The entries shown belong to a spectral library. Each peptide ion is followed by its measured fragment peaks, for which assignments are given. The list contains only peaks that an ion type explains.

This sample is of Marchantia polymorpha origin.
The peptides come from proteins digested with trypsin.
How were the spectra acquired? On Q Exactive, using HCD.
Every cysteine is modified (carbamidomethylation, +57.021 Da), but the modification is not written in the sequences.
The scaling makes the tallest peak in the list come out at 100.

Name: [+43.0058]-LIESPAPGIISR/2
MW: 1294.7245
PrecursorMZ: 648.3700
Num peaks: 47
102.055 3 immonium E
129.103 28 a1
141.102 4 int PA-CO
155.081 2 int PG
157.097 64 b1
169.097 6 int PA
175.119 6 y1
185.092 3 int SP
189.088 1 int ES-CO
199.072 5 int ES-H2O
199.181 16 int II-CO
215.139 5 int IE-CO
217.083 5 int ES
227.176 13 int II
238.118 4 int SPA-H2O
242.186 12 a2
243.134 25 int IE
256.129 5 int SPA
262.151 6 y2
268.165 4 int PGI
270.181 58 b2
312.155 4 int IES-H2O
321.701 16 y6^2+
330.166 16 int IES
371.229 2 a3
375.236 8 y3
381.253 2 int PGII
385.173 2 int ESPA
399.224 25 b3
405.746 7 y8^2+
436.256 2 int PAPGI
440.257 3 y9-H2O^2+
449.261 4 y9^2+
468.244 4 b4-H2O
486.257 5 b4
504.780 1 y10-H2O^2+
545.342 2 y5
625.368 3 y6-NH3
642.394 38 y6
713.431 7 y7
793.465 3 y8-NH3
810.484 100 y8
879.504 2 y9-H2O
897.517 49 y9
1008.550 7 y10-H2O
1026.560 35 y10
1139.646 4 y11
Match confidence: 0.90